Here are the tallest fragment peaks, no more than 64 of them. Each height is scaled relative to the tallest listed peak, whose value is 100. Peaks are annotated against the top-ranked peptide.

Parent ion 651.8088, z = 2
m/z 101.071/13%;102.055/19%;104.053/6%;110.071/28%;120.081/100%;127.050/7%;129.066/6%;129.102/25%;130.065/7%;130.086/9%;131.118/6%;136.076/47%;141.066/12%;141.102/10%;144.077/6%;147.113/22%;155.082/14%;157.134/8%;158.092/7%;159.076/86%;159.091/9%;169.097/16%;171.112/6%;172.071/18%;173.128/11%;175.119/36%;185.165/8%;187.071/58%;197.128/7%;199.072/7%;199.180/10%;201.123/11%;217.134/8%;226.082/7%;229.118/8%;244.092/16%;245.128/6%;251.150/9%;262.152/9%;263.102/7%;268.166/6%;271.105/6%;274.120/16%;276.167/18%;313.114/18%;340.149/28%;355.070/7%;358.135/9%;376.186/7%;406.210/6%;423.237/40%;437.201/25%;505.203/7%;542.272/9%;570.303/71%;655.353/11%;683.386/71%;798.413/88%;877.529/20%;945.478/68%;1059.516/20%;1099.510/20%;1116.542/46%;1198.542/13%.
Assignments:
  175.119 y1
  276.167 y2
  423.237 y3
  570.303 y4
  683.386 y5
  798.413 y6
  945.478 y7
  1059.516 y8
  1116.542 y9
  187.071 b2
  244.092 b3
  358.135 b4
  505.203 b5
  158.092 y1-NH3
  406.210 y3-NH3
  1099.510 y9-NH3
  226.082 b3-H2O
  159.076 a2
  101.071 int(AG-CO)
  129.066 int(AG)
  144.077 int(GN-CO)
  172.071 int(GN)
  201.123 int(DL-CO)
  229.118 int(DL)
  263.102 int(FD)
  376.186 int(FDL)
  120.081 immonium F
Matches:
1. DAGNFDLFFTR - 99%
Modified residues: none
Elemental formula: C60H83N15O18
Calculated monoisotopic mass: 1301.6041 Da
Protein match: Protein kinase C (prkcba, Q7T2C5)
Position in protein: 621-631
Residues whose order the peaks leave open: D1-A2

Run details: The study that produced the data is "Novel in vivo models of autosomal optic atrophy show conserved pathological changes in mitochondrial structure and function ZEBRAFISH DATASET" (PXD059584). In terms of species, the sample is from Danio rerio. The sample: material: larval heads. Proteins were subjected to digestion with trypsin. Measured on Q Exactive. The peak lists were processed by MaxQuant, which moves fragments of known charge to their 1+ m/z.